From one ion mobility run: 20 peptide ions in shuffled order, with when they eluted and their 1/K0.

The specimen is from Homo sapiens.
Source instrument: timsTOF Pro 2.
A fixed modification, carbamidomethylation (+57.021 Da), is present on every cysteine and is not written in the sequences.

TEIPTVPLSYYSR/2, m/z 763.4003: 73.9 min, 1/K0 1.058
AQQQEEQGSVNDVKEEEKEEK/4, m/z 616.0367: 27.6 min, 1/K0 0.886
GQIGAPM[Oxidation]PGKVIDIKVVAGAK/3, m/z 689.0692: 61.5 min, 1/K0 1.009
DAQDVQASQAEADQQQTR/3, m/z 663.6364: 32.7 min, 1/K0 0.909
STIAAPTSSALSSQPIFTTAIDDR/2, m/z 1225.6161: 82.5 min, 1/K0 1.325
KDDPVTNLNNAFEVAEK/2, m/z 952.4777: 66.6 min, 1/K0 1.166
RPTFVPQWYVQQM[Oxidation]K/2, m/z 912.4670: 62.0 min, 1/K0 1.146
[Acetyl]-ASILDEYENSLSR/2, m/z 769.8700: 93.0 min, 1/K0 1.065
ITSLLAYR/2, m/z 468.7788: 58.8 min, 1/K0 0.857
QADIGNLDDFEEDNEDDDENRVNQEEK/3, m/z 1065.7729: 61.5 min, 1/K0 1.064
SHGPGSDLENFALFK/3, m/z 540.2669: 72.6 min, 1/K0 0.790
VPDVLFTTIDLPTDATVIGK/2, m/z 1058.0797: 100.1 min, 1/K0 1.282
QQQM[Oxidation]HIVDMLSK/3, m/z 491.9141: 48.1 min, 1/K0 0.848
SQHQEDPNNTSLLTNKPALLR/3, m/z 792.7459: 56.8 min, 1/K0 1.000
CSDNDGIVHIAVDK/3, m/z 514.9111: 51.2 min, 1/K0 0.845
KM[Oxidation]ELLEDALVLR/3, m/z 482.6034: 70.5 min, 1/K0 0.825
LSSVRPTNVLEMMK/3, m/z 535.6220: 67.2 min, 1/K0 0.869
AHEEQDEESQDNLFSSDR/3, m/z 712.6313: 43.4 min, 1/K0 0.896
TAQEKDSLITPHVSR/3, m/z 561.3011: 36.0 min, 1/K0 0.879
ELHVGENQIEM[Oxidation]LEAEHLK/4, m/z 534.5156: 62.9 min, 1/K0 0.848